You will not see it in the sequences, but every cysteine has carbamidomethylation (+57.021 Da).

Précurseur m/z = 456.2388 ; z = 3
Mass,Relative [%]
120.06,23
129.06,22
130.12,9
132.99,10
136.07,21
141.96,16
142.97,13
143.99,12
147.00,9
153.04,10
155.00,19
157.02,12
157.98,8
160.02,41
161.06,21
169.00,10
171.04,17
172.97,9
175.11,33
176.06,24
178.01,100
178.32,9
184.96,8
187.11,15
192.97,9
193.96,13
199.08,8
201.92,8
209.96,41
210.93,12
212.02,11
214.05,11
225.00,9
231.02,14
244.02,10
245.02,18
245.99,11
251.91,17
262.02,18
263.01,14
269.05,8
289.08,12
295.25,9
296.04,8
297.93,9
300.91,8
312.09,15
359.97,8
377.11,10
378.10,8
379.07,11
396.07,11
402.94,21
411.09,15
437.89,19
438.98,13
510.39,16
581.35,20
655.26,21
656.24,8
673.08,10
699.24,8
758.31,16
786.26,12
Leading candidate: [Carbamyl]-CRDPTLAVVHR - 0.65 or none of these - 0.35
Neutral mass: 1365.695 Da
Fragment ions: {"y1": 175.11, "y2": 312.09, "y3": 411.09, "y4": 510.39, "y5": 581.35, "b2": 359.97, "b6": 786.26}

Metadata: Proteins were digested with trypsin. MS2 fragmentation method: HCD. Expect fragment mass errors of up to 0.5 m/z.